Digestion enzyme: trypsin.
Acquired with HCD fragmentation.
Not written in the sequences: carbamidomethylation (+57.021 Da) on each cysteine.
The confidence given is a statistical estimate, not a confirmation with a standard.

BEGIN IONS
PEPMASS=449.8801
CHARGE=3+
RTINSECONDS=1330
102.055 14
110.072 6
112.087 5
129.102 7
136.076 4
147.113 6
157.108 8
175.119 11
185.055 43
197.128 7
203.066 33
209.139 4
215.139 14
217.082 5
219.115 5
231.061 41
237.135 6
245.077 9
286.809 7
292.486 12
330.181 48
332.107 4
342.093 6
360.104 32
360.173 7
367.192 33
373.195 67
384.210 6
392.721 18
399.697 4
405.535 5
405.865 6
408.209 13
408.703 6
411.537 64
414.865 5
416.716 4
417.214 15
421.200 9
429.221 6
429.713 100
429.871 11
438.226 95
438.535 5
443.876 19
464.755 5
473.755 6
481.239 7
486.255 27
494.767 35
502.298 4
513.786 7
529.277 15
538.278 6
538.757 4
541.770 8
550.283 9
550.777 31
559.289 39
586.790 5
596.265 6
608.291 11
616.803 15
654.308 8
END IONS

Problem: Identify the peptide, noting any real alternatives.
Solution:
- DDEIPCRRMR | 99%

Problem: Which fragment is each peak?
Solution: y6-NH3 2+ (429.713); y6 2+ (438.226); y8 3+ (373.195); y9 3+ (411.537); y7 3+ (330.181); b2 (231.061); y8 2+ (559.289); y7 2+ (494.767); a2 (203.066); b3 (360.104); y8-NH3 2+ (550.777); y7-NH3 2+ (486.255); p-H2O 3+ (443.876); y9 2+ (616.803); imm. E (102.055); y1 (175.119); y9-NH3 2+ (608.291); internal DE (245.077); y8-H2O 2+ (550.283); y1-H2O (157.108); b3-H2O (342.093); internal DE-CO (217.082); imm. R-NH3 (112.087); a3 (332.107)